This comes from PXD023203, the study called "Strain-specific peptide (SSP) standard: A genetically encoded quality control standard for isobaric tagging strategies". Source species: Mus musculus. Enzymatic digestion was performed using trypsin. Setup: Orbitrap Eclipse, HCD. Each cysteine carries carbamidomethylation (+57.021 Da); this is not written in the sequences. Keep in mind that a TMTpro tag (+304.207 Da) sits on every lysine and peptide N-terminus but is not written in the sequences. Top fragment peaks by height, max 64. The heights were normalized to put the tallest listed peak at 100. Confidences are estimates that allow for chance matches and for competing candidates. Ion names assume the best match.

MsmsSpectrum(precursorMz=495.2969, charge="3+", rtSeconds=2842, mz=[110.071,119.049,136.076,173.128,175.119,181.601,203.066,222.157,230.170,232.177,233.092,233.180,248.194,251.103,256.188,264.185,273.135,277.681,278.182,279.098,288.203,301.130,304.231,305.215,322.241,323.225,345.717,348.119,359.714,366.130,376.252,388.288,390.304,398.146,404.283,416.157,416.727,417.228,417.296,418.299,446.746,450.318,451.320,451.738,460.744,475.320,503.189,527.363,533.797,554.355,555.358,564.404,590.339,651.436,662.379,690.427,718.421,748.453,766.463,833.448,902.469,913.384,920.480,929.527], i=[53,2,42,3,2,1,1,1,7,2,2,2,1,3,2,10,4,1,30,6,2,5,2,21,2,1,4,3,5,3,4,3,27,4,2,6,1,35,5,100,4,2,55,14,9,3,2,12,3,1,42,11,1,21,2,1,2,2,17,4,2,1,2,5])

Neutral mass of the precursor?
Taking the proton mass 1.00728 off the m/z and then multiplying by 3 gives 1482.869 Da.

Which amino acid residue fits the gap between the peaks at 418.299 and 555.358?
The two peaks differ by 137.059; this matches histidine (H), residue mass 137.059.

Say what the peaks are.
451.320,y(1) +K
564.404,y(2) +I
651.436,y(3) +S
766.463,y(4) +D
929.527,y(5) +Y
533.797,y(6)^2 +H
418.299,b(1) +I
555.358,b(2) +H
278.182,b(2)^2
718.421,b(3) +Y
359.714,b(3)^2
833.448,b(4) +D
417.228,b(4)^2
920.480,b(5) +S
460.744,b(5)^2
748.453,y(4)-H2O
902.469,b(5)-H2O
451.738,b(5)-H2O^2
390.304,a(1)
527.363,a(2)
690.427,a(3)
203.066,internal-DS
251.103,internal-YD-CO
273.135,internal-HY-CO
279.098,internal-YD
301.130,internal-HY
348.119,internal-YDS-H2O
366.130,internal-YDS
416.157,internal-HYD
503.189,internal-HYDS
110.071,immonium H
136.076,immonium Y
305.215,intact tag

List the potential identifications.
#1 IHYDSIK, 99%

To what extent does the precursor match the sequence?
-0.2 ppm, based on a calculated m/z of 495.2970.